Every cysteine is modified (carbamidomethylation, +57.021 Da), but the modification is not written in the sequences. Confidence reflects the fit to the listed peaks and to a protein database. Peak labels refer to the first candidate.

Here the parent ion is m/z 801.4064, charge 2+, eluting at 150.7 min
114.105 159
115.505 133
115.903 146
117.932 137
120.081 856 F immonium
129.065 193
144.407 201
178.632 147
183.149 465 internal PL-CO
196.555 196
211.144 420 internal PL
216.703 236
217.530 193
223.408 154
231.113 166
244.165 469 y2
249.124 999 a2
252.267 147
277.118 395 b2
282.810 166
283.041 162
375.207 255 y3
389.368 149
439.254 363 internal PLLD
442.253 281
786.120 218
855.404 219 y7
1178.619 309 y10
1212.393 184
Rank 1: EFFPLLDFAFMPK 90%
Modified residues: none
Formula: C81H112N14O18S
Monoisotopic mass: 1600.8000 Da
Mass error: -1.1 ppm
Backbone bonds with an ion: 5 of 12
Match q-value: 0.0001
Source protein: Transmembrane protein 214 (TMEM214, A0A671U0S2)
Protein's organism: Sparus aurata
Order not fixed by the main ion series: E1-F2, P4-L6, D7-F10, P12-K13

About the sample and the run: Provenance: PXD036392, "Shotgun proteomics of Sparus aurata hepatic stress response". Sample origin: Sparus aurata. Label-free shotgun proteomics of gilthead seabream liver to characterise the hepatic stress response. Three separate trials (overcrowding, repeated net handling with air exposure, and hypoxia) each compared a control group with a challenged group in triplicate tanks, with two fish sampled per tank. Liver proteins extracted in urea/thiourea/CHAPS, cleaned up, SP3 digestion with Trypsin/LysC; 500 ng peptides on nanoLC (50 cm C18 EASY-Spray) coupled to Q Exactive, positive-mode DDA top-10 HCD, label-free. The proteins underwent trypsin digestion. The instrument in this experiment was Q Exactive.